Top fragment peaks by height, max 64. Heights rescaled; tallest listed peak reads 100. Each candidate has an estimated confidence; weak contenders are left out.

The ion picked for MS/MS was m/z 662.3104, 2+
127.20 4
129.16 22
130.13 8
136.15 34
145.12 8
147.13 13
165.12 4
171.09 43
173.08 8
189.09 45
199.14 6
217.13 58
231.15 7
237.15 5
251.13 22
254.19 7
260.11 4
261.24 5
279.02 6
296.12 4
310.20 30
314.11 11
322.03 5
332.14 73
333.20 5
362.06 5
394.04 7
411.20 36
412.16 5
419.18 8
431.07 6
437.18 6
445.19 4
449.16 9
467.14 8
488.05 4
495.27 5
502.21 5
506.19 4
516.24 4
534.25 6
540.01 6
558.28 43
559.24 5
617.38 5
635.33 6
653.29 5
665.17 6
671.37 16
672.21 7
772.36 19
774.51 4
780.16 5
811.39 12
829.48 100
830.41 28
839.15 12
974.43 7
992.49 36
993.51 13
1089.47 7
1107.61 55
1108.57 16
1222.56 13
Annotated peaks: 147.13 = y1 +K | 310.20 = y2 +Y | 411.20 = y3 +T | 558.28 = y4 +F | 671.37 = y5 +I | 772.36 = y6 +T | 829.48 = y7 +G | 992.49 = y8 +Y | 1107.61 = y9 +D | 1222.56 = y10 +D | 217.13 = b2 +TD | 332.14 = b3 +D | 495.27 = b4 +Y | 129.16 = y1-H2O | 811.39 = y7-H2O | 974.43 = y8-H2O | 1089.47 = y9-H2O | 199.14 = b2-H2O | 314.11 = b3-H2O | 534.25 = b5-H2O | 635.33 = b6-H2O | 189.09 = a2 | 467.14 = a4 | 136.15 = immonium Y | 412.16 = y3 M+1 | 559.24 = y4 M+1 | 672.21 = y5 M+1 | 830.41 = y7 M+1 | 993.51 = y8 M+1 | 1108.57 = y9 M+1
Assignment: TDDYGTIFTYK, probability 99%
Modifications: none
Elemental formula: C61H86N12O21
Monoisotopic mass: 1322.6030 Da
Mass error: +2.4 ppm
Matched intensity: 75%
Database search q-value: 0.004
Termini: one end was not made by the enzyme
Stretches of unproven order: none

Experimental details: Sample organism: Sus scrofa domesticus. Sample details: strain: Duroc; material: seminal plasma extracellular vesicles; method: nano-LC C18, Orbitrap Fusion Lumos, positive mode, data-dependent acquisition. The protease here was trypsin. For these spectra the fragmentation method was HCD. Low-resolution MS/MS; allow 0.5 m/z on fragment masses.